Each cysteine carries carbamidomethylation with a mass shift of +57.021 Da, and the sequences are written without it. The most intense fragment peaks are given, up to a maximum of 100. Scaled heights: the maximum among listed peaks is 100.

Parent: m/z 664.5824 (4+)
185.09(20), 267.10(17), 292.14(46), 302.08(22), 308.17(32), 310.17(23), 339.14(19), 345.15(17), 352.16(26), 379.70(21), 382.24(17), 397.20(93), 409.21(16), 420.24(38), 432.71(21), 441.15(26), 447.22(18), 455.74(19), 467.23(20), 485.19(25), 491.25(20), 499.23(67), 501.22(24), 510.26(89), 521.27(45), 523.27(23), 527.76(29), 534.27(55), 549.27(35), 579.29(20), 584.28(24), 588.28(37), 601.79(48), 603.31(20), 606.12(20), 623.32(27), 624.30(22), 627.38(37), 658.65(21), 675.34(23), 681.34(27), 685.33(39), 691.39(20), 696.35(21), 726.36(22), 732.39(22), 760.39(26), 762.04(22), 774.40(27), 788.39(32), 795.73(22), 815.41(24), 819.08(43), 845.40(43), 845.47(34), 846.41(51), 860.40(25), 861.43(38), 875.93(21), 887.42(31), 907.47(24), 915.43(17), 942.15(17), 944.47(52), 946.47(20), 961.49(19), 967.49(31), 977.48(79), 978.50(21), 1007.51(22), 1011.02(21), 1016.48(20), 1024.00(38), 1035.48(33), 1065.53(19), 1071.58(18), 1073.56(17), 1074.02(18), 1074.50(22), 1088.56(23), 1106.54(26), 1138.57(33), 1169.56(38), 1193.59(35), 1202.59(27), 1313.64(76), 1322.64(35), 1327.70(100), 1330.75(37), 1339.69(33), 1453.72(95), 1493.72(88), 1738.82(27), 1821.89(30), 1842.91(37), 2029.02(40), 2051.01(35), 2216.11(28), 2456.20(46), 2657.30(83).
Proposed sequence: TTGLHVDYFKPGHPQALCVHSYK (90%)
PTMs: only the fixed ones; Calculated mass: 2654.3064 Da; Mass error: -2.2 ppm; Matched intensity: 28%; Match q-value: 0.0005; Species: Mus musculus
Identified fragments:
185.09  b2-18
292.14  int(PGH)
308.17  int(GLH)
310.17  y2
345.15  int(ALC)
352.16  int(HVD)
397.20  y3
447.22  y11^3+
510.26  b5
534.27  y4
588.28  int(PGHPQA)
601.79  y10^2+
875.93  y15-18^2+
887.42  b8
977.48  y8
1016.48  b9-18
1024.00  y17^2+
1202.59  y10
1322.64  y11-17
1453.72  b13
1493.72  y13

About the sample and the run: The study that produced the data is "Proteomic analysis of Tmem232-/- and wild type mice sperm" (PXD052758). Sample organism: Mus musculus. Sample conditions: material: sperm from caudal epididymis; time: 8 weeks old; multiplexed genotypes: Tmem232 knockout and wild type. Proteins were proteolysed with trypsin. Instrument used: timsTOF Pro. Where isotope peaks gave a fragment's charge, it was converted to its singly charged m/z.